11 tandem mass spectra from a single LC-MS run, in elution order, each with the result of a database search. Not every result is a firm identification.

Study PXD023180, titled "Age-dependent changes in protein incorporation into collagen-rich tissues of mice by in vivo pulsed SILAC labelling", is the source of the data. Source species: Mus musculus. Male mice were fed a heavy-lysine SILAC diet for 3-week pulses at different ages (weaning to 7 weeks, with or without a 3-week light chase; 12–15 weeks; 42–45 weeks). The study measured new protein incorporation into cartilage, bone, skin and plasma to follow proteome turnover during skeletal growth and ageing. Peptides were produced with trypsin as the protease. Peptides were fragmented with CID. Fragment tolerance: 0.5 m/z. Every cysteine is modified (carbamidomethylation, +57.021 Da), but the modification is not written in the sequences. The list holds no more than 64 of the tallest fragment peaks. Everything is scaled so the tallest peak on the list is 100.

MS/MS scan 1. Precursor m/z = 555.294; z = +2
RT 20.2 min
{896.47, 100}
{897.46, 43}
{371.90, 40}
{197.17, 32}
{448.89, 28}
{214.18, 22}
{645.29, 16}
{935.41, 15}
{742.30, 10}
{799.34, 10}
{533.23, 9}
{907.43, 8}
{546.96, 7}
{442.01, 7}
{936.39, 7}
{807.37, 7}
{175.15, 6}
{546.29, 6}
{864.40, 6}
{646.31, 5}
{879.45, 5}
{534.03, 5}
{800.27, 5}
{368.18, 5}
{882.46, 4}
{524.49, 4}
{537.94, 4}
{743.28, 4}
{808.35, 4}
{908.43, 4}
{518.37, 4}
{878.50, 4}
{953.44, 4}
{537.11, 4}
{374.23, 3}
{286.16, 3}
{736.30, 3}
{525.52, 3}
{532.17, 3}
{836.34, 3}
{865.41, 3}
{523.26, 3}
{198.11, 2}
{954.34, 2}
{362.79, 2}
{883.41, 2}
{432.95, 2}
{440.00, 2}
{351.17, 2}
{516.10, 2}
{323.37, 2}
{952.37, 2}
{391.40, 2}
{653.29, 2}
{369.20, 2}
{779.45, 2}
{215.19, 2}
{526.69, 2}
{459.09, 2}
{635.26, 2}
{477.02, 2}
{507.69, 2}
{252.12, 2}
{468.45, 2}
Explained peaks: y1 +R 175.15, y4 +AGA 374.23, y6 +GT 532.17, y7 +P[Oxidation] 645.29, y8 +P 742.30, y8(2+) 371.90, y9 +G 799.34, y10 +P 896.47, y10(2+) 448.89, b2 +GR 214.18, b4 +PG 368.18, b7 +PP[Oxidation]G 635.26, b8 +T 736.30, b9 +A 807.37, b10 +G 864.40, b11 +A 935.41, y3-17 286.16, y10-18 878.50, y10-17 879.45, b2-17 197.17, b4-17 351.17, a11 907.43, prec-18(2+) 546.29, y7+i 646.31, y8+i 743.28, y9+i 800.27, b9+i 808.35, b10+i 865.41, y10+i 897.46, b11+i 936.39
Likeliest peptide: GRPGPP[Oxidation]GTAGAR
ID confidence: moderate

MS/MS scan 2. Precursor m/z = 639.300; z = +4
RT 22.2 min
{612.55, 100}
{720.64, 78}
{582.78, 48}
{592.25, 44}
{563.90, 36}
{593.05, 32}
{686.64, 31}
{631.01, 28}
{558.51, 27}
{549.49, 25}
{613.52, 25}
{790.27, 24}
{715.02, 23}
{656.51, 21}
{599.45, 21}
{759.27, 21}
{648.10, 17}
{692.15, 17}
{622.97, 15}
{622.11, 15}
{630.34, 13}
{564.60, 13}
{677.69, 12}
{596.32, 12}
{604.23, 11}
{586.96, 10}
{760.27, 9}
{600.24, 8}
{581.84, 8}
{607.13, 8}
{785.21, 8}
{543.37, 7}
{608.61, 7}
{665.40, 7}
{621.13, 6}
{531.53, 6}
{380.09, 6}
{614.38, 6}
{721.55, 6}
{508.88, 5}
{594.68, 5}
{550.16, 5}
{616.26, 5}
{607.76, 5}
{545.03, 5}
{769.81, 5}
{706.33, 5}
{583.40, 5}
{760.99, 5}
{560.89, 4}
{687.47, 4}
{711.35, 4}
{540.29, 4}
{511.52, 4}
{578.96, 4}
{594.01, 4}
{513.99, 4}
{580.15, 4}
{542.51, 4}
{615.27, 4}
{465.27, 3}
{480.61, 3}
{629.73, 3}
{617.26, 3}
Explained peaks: y11(2+) 563.90, y12(2+) +G 592.25, y13(2+) +Q 656.51, y14(2+) +A 692.15, y15(2+) +G 720.64, y19(3+) 599.45, y25(3+) 790.27, b7 630.34, b8 +E 759.27, b12(2+) 558.51, b13(2+) +G 586.96, b15(2+) +AQ 686.64, b16(2+) +G 715.02, b8+i 760.27
Likeliest peptide: GESGNKGEP[Oxidation]GSVGAQGPP[Oxidation]GPSGEEGKR
ID confidence: very low

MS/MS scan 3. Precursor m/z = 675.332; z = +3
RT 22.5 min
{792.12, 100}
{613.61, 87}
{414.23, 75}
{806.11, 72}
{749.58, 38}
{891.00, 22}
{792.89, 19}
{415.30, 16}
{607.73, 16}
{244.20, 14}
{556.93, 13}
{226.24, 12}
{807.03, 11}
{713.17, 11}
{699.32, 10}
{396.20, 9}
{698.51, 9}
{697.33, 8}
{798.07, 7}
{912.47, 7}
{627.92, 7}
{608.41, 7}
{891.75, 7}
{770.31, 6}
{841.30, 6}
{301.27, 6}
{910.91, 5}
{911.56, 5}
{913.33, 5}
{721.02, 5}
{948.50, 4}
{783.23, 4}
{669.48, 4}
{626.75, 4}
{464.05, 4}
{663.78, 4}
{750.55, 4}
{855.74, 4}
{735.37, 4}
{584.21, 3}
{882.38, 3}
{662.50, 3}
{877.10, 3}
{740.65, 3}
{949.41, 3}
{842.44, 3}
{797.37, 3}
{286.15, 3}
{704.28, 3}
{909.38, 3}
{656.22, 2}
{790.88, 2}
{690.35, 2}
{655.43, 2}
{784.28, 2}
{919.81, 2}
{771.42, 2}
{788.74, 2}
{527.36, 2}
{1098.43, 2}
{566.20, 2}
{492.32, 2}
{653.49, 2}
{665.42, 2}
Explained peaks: y2 +PK 244.20, y3 +G 301.27, y4 +P[Oxidation] 414.23, y5 +I 527.36, y7 +P[Oxidation]G 697.33, y10 +AGS 912.47, y12 +GE 1098.43, y13(2+) +R 627.92, y19(3+) 613.61, b8 770.31, b16(2+) 749.58, b17(2+) +I 806.11, b19(2+) +P[Oxidation]G 891.00, y4-18 396.20, b9-17 909.38, b11(2+) or y17(3+) 556.93, y4+i 415.30, b8+i 771.42, y10+i 913.33
Likeliest peptide: GEP[Oxidation]GARGERGEAGSP[Oxidation]GIP[Oxidation]GPK
ID confidence: very low

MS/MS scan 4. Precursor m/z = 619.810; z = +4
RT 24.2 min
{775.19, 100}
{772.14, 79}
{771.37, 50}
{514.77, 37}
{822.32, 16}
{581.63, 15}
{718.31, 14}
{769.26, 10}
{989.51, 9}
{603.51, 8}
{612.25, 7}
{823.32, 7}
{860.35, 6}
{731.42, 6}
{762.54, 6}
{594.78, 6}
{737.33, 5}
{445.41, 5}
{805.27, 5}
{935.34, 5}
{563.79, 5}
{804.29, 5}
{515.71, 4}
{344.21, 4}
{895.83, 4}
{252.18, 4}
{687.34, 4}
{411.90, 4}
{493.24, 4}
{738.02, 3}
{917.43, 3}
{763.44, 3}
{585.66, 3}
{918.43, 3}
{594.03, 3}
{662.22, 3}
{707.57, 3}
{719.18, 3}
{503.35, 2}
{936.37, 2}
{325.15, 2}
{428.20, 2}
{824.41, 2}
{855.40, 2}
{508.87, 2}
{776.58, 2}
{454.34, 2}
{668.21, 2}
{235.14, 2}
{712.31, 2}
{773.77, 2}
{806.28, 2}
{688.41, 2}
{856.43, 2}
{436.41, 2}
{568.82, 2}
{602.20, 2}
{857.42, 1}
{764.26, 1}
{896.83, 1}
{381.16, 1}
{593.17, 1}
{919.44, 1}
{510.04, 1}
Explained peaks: y7 687.34, y16(2+) 771.37, y16(3+) 514.77, y23(3+) 718.31, y25(3+) +P[Oxidation]G 775.19, b4 325.15, b6 +PA 493.24, b10 822.32, b11 +I 935.34, y9-18 855.40, b11-18 917.43, y7+i 688.41, b10+i 823.32, b11+i 936.37
Likeliest peptide: GPP[Oxidation]GPAGTNGIP[Oxidation]GTRGPSGEP[Oxidation]GKNGAK
ID confidence: very low

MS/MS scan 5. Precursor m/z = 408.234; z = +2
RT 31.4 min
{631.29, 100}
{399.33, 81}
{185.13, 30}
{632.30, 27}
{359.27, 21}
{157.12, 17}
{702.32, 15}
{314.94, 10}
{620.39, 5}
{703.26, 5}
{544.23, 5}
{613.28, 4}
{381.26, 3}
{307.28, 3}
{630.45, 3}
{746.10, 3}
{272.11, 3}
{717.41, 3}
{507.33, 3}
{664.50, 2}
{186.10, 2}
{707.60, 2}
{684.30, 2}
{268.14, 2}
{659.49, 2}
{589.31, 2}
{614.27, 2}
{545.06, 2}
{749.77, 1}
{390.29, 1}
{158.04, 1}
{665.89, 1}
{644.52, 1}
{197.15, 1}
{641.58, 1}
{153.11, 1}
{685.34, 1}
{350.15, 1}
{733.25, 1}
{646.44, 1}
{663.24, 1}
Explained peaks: y1 +K[Label:13C(6)] 153.11, y2 +D 268.14, y3 +L 381.26, y4 +Y 544.23, y5 +S 631.29, y6 +A 702.32, b2 +LA 185.13, b3 +S 272.11, y5-18 613.28, y6-18 684.30, a2 157.12, prec-18(2+) 399.33, y4+i 545.06, y5+i 632.30, y6+i 703.26
Likeliest peptide: LASYLDK[Label:13C(6)]
ID confidence: very high

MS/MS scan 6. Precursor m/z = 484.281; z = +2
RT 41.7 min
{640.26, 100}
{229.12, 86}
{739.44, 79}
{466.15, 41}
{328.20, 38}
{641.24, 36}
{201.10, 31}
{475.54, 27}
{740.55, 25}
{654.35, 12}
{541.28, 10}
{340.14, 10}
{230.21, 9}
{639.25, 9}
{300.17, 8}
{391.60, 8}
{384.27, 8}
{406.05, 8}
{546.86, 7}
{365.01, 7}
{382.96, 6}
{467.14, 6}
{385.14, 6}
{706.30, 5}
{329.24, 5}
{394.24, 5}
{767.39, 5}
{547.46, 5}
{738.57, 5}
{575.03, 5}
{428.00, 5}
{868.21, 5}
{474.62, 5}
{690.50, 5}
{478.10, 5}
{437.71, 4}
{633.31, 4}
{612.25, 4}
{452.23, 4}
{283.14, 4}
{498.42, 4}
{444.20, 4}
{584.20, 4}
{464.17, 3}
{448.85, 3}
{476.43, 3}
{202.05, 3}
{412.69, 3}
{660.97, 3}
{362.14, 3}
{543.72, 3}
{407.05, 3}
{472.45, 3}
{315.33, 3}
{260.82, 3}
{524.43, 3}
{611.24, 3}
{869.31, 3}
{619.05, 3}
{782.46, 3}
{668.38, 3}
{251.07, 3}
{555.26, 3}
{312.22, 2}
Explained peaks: y4 444.20, y6 +PV 640.26, y7 +V 739.44, b2 +VE 229.12, b3 +V 328.20, b5 +PV 524.43, b7 +GS 668.38, y2-17 283.14, a2 201.10, y2 or a3 300.17, prec-18(2+) 475.54, y6+i 641.24, y7+i 740.55
Likeliest peptide: VEVPVGSFK[Label:13C(6)]
ID confidence: very high

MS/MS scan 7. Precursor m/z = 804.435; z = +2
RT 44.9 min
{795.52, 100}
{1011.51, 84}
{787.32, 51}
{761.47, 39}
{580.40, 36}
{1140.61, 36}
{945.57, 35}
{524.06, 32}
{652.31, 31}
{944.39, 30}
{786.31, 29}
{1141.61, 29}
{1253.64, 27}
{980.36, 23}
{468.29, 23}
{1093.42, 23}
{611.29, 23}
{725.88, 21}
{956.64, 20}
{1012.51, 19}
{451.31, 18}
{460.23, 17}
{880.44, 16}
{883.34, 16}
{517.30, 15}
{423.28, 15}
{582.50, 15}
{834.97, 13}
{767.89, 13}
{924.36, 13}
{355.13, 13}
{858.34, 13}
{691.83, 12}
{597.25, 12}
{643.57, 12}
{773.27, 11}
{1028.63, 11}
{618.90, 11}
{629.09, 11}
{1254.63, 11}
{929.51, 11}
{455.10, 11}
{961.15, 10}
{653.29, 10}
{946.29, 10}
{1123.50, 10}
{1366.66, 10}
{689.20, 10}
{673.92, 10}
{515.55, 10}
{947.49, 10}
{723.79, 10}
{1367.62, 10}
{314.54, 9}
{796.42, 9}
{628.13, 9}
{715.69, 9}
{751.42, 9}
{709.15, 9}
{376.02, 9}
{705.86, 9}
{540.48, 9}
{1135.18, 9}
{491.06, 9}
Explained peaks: y7 796.42, y8 +Q 924.36, y9 +S 1011.51, y11 +LE 1253.64, b3 +QLL 355.13, b5 +LE 597.25, y10-17 1123.50, b4-17 451.31, b5-17 580.40, y4 or b4 468.29, y10 or b10 1140.61, y12 or b12-18 1366.66, prec-18(2+) 795.52, y9+i 1012.51, y11+i 1254.63
Likeliest peptide: QLLLESQSQLDEAK[Label:13C(6)]
ID confidence: very high

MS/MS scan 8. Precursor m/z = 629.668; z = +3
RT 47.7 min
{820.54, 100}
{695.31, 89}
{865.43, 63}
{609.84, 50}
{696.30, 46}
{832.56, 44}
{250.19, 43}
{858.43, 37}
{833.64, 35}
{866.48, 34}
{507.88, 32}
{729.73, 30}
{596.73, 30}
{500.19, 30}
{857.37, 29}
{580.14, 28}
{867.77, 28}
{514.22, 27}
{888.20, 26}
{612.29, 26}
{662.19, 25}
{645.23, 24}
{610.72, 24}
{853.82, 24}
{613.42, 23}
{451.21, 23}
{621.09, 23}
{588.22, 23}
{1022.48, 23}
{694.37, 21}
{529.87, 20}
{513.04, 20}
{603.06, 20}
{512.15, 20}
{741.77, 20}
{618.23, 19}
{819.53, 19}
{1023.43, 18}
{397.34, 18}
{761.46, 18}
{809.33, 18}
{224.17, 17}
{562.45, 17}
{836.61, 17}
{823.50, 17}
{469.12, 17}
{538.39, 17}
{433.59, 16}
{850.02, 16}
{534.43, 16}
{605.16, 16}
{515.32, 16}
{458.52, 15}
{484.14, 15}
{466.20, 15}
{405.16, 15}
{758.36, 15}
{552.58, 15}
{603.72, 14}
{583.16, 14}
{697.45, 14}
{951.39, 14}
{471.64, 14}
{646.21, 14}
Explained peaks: y2 +AK[Label:13C(6)] 224.17, y4 +NI 451.21, y5 +E 580.14, y6 +D 695.31, y8 +GL 865.43, y10(2+) +MA 534.43, b5 562.45, b7 +EE 820.54, b8 +M 951.39, b9 +A 1022.48, b15(2+) 832.56, b11(2+) or y16(3+) 596.73, y6+i 696.30, y8+i 866.48, b9+i 1023.43
Likeliest peptide: VK[Label:13C(6)]NLTEEMAGLDENIAK[Label:13C(6)]
ID confidence: very high

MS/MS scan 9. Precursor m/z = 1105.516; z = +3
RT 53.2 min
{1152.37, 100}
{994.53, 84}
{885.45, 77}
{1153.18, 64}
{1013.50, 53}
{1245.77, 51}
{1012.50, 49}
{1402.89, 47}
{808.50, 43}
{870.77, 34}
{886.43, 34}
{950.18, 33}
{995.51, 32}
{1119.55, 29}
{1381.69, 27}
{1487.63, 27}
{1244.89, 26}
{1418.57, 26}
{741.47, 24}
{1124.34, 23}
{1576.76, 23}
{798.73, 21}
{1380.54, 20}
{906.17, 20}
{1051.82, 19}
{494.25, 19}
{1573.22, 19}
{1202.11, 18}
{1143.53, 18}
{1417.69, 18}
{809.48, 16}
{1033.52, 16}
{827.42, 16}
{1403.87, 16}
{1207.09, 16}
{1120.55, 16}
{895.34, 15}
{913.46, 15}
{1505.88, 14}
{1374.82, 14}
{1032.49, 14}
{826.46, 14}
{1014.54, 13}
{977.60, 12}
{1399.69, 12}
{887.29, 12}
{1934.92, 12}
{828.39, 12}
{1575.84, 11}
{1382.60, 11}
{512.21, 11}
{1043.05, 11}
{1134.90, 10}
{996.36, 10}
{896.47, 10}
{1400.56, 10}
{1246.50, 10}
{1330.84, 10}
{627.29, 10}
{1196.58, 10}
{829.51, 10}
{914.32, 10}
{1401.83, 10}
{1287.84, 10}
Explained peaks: y7 627.29, y9 +GG 741.47, y11 +GS 885.45, y12 +F 1032.49, y13 +S 1119.55, y16 +GGM[Oxidation] 1380.54, y20(2+) 870.77, y21(2+) +A 906.17, y24(2+) +GFS 1051.82, y27(2+) +GGS 1152.37, y29(2+) +SV 1244.89, b7 512.21, b11 826.46, b12 +S 913.46, b13 +V 1012.50, b18 1417.69, b20 +SA 1575.84, b24 1934.92, b31(2+) 1287.84, b7-18 494.25, b13-18 994.53, b18-18 1399.69, y11+i 886.43, b12+i 914.32, b13-18+i 995.51, y13+i 1120.55, b18-18+i 1400.56
Likeliest peptide: GGGGLGLGSGLSVGGSGFSAGSSQGGM[Oxidation]SFGSGGGSGSSVK[Label:13C(6)]
ID confidence: high

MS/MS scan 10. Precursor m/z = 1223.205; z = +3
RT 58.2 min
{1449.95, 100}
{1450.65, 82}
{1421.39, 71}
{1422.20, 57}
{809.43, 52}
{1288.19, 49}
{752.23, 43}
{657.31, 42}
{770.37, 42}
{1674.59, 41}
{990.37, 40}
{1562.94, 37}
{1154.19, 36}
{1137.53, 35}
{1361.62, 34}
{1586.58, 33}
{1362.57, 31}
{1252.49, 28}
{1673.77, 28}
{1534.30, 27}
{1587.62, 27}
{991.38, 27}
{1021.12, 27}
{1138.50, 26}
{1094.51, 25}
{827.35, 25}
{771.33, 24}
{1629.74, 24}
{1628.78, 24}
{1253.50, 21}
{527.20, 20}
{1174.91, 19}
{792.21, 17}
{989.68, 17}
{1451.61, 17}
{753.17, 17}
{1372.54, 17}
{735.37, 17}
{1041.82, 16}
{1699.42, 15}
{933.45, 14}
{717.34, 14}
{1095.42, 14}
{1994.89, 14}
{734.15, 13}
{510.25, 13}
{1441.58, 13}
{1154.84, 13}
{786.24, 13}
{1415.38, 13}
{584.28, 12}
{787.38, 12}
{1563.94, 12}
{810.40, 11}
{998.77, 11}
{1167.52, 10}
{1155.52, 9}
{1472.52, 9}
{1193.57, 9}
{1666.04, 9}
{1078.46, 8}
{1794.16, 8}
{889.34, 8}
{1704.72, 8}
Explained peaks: y5 657.31, y6 +E 786.24, y7 +F 933.45, y8 +G 990.37, y9 +F 1137.53, y10 +D 1252.49, y12 +GY 1472.52, y14 +GG 1586.58, y15 +S 1673.77, y22(2+) 1154.19, y27(2+) 1372.54, y28(2+) +P 1421.39, y29(2+) +G 1449.95, b9 770.37, b10 +G 827.35, b13 +PP[Oxidation]G 1094.51, b16 +PP[Oxidation]G 1361.62, b19 +PP[Oxidation]G 1628.78, b23 1994.89, b24(2+) +S 1041.82, b36(2+) 1666.04, b6-18 527.20, b7-18 584.28, b10-18 809.43, b32(2+) or b17-17 1441.58, b9+i 771.33, y8+i 991.38, b13+i 1095.42, y9+i 1138.50, y10+i 1253.50, b16+i 1362.57, y14+i 1587.62, b19+i 1629.74
Likeliest peptide: GSQGSQGPAGPP[Oxidation]GPP[Oxidation]GPP[Oxidation]GPP[Oxidation]GVSGGGYDFGFEGDFYR
ID confidence: very low

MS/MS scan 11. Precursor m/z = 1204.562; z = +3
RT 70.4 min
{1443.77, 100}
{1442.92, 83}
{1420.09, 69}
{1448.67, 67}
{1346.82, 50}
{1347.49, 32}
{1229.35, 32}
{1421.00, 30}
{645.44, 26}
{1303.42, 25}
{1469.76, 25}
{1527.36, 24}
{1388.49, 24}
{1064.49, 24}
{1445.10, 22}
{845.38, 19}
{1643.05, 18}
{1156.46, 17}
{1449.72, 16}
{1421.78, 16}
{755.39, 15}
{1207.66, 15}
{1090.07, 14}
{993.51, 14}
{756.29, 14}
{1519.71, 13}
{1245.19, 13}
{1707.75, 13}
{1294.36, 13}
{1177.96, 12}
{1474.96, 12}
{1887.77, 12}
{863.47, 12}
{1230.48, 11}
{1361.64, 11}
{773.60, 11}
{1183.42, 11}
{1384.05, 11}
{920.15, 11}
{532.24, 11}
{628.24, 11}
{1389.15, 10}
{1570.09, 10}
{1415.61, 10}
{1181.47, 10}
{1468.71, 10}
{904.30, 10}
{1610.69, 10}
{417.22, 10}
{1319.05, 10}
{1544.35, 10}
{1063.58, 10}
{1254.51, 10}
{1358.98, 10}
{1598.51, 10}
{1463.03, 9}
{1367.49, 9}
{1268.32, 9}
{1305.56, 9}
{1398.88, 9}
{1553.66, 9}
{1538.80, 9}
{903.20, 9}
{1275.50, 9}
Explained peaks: y3 +QNR 417.22, y4 +D 532.24, y5 +I 645.44, y7 +TV 845.38, y9 +AF 1063.58, y20(2+) 1229.35, y21(2+) +M[Oxidation] 1303.42, y22(2+) +S 1346.82, y23(2+) +F 1420.09, y24(2+) +V 1469.76, y26(2+) +SN 1570.09, b23(2+) 1275.50, b25(2+) +AF 1384.05, b29(2+) 1598.51, y5-17 628.24, y14-18 1707.75, b9-18 755.39
Likeliest peptide: AGAEGSSNVFSM[Oxidation]FDQTQIQ[Deamidated]EFKEAFTVIDQNR
ID confidence: very low
Other possibilities: AGAEGSSNVFSM[Oxidation]FDQTQ[Deamidated]IQEFKEAFTVIDQNR [very low]; AGAEGSSNVFSM[Oxidation]FDQ[Deamidated]TQIQEFKEAFTVIDQNR [very low]